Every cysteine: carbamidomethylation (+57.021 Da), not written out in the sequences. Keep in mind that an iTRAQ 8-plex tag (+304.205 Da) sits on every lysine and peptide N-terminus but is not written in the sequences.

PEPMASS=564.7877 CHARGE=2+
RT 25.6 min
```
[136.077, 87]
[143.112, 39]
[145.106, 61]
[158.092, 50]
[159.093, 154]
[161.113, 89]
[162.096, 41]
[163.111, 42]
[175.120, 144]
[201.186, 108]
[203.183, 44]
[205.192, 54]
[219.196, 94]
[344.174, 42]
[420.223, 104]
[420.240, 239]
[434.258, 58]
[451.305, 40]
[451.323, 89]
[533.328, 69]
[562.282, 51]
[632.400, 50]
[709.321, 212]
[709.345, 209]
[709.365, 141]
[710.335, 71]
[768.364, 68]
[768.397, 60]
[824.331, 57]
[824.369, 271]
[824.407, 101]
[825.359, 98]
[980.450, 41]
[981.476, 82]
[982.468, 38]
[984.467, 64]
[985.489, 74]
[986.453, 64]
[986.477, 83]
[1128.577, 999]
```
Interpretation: DFSGGWR
Posterior probability: 98%
Close rivals: none close
Elemental formula: C44[13C]7H73N14[15N]O14; Error: -5.1 ppm; Share of listed intensity explained: 43%; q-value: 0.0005; Residues the ladder does not order: S3-G5
Annotated peaks: 158.092 y1-NH3+ | 159.093 Imm-W | 175.120 y1+ | 344.174 y2-NH3+ | 420.240 b1+ | 562.282 y5+ | 709.345 y6+ | 768.397 b5+ | 1128.577 precursor+

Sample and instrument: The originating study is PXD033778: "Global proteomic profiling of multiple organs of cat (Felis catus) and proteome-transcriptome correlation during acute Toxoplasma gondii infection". Sample: Felis catus. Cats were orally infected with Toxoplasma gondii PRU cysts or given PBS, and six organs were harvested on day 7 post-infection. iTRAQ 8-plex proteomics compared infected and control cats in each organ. Protease: trypsin. Acquired on TripleTOF 5600.